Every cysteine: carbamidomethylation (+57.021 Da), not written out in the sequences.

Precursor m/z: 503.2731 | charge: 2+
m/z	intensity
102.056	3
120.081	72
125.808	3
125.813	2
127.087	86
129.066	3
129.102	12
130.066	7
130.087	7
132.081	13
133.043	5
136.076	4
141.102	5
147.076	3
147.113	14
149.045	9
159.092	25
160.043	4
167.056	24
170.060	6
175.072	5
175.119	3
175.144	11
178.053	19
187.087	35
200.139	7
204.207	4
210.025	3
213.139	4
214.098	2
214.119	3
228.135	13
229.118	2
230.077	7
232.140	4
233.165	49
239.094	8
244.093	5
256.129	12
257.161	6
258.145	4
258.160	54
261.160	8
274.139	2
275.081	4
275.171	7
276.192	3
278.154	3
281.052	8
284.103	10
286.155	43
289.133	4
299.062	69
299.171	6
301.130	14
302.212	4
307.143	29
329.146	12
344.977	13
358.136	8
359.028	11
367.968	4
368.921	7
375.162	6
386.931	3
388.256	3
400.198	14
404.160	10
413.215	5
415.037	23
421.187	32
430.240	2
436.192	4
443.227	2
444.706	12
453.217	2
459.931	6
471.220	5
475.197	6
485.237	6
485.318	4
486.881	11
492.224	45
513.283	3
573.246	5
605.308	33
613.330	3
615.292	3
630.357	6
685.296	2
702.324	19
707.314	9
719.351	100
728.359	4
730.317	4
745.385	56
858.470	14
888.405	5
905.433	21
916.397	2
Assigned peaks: imm(F) at 120.081, y1-18 at 129.102, y1-17 at 130.087, y1 at 147.113, a2 at 233.165, y2-18 at 257.161, y2-17 at 258.145, b2 at 261.160, y2 at 275.171, y3 at 388.256, y5-17 at 613.330, y5 at 630.357, y6-17 at 728.359, y6 at 745.385, y7 at 858.470
Likeliest peptide: FLDQNLQK (confidence 99%)
Mods: none; Molecular formula: C45H72N12O14; Theoretical neutral mass: 1004.5291 Da; Error: +2.5 ppm; Precursor neutral mass: 1004.532 Da; Residues the ladder does not order: Q4-N5
Probable co-eluting peptide: VWNLANCK (2+, m/z 502.75): b2 at 286.155, y2 at 307.143, b3 at 400.198, y3 at 421.187, y4 at 492.224, b4 at 513.283, y5 at 605.308, y6 at 719.351, y7 at 905.433

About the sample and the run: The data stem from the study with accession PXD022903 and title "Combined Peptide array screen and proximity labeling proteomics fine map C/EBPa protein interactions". This one is from Homo sapiens. Experimental condition: strain: NB4; material: cells; genotype: BirA* ligase only (control); extract: neutravidin pulldown of biotinylated proteins; method: BioID, label-free DDA, Q Exactive HF-X. The proteins underwent trypsin digestion. These are HCD spectra.